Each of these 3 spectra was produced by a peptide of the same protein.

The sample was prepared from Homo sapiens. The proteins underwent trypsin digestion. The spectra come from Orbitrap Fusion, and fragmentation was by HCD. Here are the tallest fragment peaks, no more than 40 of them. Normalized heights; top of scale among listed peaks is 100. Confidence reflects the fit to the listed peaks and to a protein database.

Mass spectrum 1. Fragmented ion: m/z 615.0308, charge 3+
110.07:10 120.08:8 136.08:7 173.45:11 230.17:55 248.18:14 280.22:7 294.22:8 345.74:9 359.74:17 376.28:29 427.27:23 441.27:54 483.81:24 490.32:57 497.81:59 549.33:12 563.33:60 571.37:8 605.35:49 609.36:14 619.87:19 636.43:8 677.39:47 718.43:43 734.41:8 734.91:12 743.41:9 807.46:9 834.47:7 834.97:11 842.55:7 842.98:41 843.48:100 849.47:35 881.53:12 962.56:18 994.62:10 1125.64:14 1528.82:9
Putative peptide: [+229.1629]-K[+229.1629]MYLMLDNK[+229.1629]
Match confidence: 99%
Also possible: none found
Assigned peaks: immonium Y (136.08); cleaved tag (230.17); b1²⁺ (294.22); b2²⁺ (359.74); y1 (376.28); b3²⁺ (441.27); y2 (490.32); b4²⁺ (497.81); b5²⁺ (563.33); y3 (605.35); p-NH3³⁺ (609.36); b6²⁺ (619.87); b7²⁺ (677.39); y4 (718.43); b8²⁺ (734.41); b8²⁺+i (734.91); y5 (849.47); b3 (881.53); y6 (962.56); b4 (994.62)

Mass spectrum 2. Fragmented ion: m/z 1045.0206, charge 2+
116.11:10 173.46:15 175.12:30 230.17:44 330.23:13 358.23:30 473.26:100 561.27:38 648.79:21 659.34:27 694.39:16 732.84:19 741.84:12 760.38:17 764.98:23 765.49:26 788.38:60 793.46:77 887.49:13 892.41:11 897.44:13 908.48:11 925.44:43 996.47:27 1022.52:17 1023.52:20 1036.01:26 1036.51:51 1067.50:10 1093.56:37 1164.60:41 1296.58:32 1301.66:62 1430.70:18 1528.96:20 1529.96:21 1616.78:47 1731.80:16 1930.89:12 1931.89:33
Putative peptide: [+229.1629]-QDWEHAANDVSFATIR
Match confidence: 99%
Also possible: none found
Assigned peaks: y1 (175.12); cleaved tag (230.17); a1 (330.23); b1 (358.23); b2 (473.26); b9²⁺ (648.79); b3 (659.34); y6 (694.39); b11-H2O²⁺ (732.84); b11²⁺ (741.84); a4 (760.38); b4 (788.38); y7 (793.46); b14-H2O²⁺ (892.41); a5 (897.44); y8 (908.48); b5 (925.44); b6 (996.47); y9 (1022.52); p-H2O²⁺ (1036.01); p-NH3²⁺ (1036.51); b7 (1067.50); y10 (1093.56); y11 (1164.60); b9 (1296.58); y12 (1301.66); y13 (1430.70); y14 (1616.78); y15 (1731.80)

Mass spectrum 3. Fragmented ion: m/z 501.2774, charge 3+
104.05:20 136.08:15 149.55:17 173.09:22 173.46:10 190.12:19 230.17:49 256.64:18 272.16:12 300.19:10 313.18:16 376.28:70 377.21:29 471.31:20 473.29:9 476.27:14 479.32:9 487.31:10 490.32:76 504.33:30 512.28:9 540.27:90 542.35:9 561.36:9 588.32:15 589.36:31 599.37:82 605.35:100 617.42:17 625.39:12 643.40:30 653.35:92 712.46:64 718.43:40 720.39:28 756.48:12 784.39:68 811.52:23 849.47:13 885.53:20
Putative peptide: [+229.1629]-M[+15.9949]YLMLDNK[+229.1629]
Match confidence: 99%
Also possible: none found
Assigned peaks: immonium M (104.05); immonium Y (136.08); cleaved tag (230.17); y1 (376.28); b1 (377.21); y2-NH3 (473.29); b2-CH4SO (476.27); y2 (490.32); a2 (512.28); b2 (540.27); y3-NH3 (588.32); b3-CH4SO (589.36); y3 (605.35); b3 (653.35); y4 (718.43); b4-CH4SO (720.39); b4 (784.39); y5 (849.47)

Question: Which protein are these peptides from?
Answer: Signal transducer and activator of transcription 1-alpha/beta (STAT1, P42224).

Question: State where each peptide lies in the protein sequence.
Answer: QDWEHAANDVSFATIR (41-56), KMYLMLDNK (201-209), MYLMLDNK (202-209).

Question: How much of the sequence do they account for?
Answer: They cover 3% of the protein, 25 of its 750 residues.